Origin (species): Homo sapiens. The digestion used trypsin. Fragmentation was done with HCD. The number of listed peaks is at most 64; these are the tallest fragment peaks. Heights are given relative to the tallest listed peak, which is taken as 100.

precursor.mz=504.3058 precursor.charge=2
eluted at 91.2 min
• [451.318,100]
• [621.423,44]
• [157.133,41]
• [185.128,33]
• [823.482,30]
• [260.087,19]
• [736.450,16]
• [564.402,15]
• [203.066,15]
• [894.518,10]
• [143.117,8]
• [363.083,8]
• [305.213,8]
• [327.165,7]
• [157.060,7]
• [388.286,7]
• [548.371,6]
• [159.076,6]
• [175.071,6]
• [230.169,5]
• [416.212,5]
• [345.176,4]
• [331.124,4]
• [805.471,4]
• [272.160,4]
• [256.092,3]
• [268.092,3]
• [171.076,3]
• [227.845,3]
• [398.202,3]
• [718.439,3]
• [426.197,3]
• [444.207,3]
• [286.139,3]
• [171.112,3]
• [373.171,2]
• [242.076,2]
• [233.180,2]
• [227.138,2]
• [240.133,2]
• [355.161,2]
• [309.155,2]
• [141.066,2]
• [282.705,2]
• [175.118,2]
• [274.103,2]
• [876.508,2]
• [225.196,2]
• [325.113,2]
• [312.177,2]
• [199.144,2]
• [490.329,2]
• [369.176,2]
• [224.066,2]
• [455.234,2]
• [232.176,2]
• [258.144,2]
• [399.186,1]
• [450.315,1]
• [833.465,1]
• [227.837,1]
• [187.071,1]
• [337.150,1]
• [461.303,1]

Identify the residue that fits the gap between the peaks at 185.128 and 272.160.
The gap amounts to 87.032; the matching residue is serine (S) at residue mass 87.032.

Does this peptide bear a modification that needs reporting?
Yes. Mods: a TMTpro tag on K7.

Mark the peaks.
m/z 141.066: internal AS-H2O
m/z 143.117: internal GL-CO
m/z 157.133: a2+
m/z 159.076: internal AS
m/z 171.112: internal GL
m/z 175.071: internal SD-CO
m/z 185.128: b2+
m/z 203.066: internal SD
m/z 242.076: internal SDG-H2O
m/z 256.092: internal ASD-H2O
m/z 260.087: internal SDG
m/z 272.160: b3+
m/z 274.103: internal ASD
m/z 286.139: internal DGL
m/z 305.213: intact tag
m/z 331.124: internal ASDG
m/z 369.176: b4-H2O+
m/z 373.171: internal SDGL
m/z 416.212: a5+
m/z 426.197: b5-H2O+
m/z 444.207: b5+
m/z 451.318: y1+
m/z 564.402: y2+
m/z 621.423: y3+
m/z 718.439: y4-H2O+
m/z 736.450: y4+
m/z 805.471: y5-H2O+
m/z 823.482: y5+
m/z 876.508: y6-H2O+
m/z 894.518: y6+

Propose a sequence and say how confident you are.
IASDGLK(+304.21) [99%]

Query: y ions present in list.
y1, y2, y3, y4, y5 and y6.